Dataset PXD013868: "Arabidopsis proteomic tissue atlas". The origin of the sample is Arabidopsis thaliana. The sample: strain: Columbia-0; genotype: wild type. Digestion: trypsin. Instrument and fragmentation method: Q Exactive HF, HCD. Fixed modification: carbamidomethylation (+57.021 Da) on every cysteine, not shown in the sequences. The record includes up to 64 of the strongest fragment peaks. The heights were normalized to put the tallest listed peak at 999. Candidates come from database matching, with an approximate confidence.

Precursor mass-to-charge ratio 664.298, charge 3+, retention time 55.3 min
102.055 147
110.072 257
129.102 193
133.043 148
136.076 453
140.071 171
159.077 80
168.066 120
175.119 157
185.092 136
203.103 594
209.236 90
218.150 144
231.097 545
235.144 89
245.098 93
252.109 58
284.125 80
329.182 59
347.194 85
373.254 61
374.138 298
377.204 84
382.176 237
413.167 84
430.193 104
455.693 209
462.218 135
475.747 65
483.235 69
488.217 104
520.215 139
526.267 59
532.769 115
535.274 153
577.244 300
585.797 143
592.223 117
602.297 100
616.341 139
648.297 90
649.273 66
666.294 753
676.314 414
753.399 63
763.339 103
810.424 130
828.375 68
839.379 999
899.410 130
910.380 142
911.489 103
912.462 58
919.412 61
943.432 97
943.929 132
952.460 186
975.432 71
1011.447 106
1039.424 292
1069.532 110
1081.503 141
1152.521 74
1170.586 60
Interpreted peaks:
218.150  y2
347.194  y3
462.218  y4
577.244  y5
676.314  y6
839.379  y7
952.460  y8
1081.503  y9
666.294  b5
763.339  b6
382.176  b6++
910.380  b7
455.693  b7++
1039.424  b8
520.215  b8++
129.102  y1-H2O
329.182  y3-H2O
203.103  b3-H2O++
602.297  b5-CH4SO
374.138  int. PM[Oxidation]E
102.055  imm E
136.076  imm Y
Best match: KFM[Oxidation]QDPM[Oxidation]EIYVDDEAK
Estimated probability: 0.99
Mods: oxidation on M3 and oxidation on M7
Theoretical neutral mass: 1989.8700 Da
Matched intensity: 56%
Order not shown by the fragments: K1-D5, A15-K16
Likely co-fragmented peptide: TEVGYSHGIVHNPSYEDVCTGTTGHNEVVR (5+), giving y1 175.119, b2 231.097, y3 373.254, y5 616.341, y6 753.399, y7 810.424, y10 1069.532, y11 1170.586